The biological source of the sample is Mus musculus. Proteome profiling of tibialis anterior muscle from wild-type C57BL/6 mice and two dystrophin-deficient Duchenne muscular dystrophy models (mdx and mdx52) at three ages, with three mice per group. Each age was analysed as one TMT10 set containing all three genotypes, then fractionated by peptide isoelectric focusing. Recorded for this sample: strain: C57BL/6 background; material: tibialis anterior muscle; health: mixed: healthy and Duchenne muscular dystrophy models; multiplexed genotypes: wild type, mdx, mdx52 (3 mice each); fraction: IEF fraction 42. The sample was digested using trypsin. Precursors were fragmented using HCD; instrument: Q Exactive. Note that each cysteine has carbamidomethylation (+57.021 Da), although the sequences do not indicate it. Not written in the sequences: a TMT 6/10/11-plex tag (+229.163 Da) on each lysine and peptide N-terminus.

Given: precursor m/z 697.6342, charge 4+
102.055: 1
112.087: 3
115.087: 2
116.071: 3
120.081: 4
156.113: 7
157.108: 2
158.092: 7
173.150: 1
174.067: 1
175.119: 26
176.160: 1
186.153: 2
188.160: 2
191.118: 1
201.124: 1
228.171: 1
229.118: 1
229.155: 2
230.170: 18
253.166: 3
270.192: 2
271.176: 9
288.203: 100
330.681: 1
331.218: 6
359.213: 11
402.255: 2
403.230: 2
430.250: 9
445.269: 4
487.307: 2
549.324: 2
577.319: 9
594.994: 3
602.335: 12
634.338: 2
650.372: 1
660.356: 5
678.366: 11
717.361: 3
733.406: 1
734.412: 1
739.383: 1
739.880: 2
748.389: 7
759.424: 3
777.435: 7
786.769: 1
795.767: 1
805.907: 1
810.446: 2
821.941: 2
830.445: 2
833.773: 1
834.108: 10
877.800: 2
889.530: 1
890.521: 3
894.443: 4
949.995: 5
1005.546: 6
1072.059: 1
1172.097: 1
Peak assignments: y1 = 175.119; y2 = 288.203; y3 = 403.230; y5 = 889.530; y5++ = 445.269; y13+++ = 594.994; y19+++ = 810.446; b1 = 359.213; b2 = 430.250; b3 = 577.319; b4 = 678.366; b5 = 777.435; b6 = 890.521; b7 = 1005.546; b15++ = 949.995; b17+++ = 795.767; b18+++ = 834.108; y1-H2O = 157.108; y1-NH3 = 158.092; y2-H2O = 270.192; y2-NH3 = 271.176; b4-H2O = 660.356; b5-H2O = 759.424; a1 = 331.218; a2 = 402.255; a3 = 549.324; a4 = 650.372; internal TV = 201.124; internal ID = 229.118; internal KE = 487.307; internal DKE = 602.335; internal DKED = 717.361; imm E = 102.055; imm R-NH3 = 112.087; imm F = 120.081; whole tag = 230.170
Ranked matches:
1) EAFTVIDQNRD[Dehydrated]GIIDKEDLR (40%)
2) EAFTVIDQNRDGIID[Dehydrated]KEDLR (40%)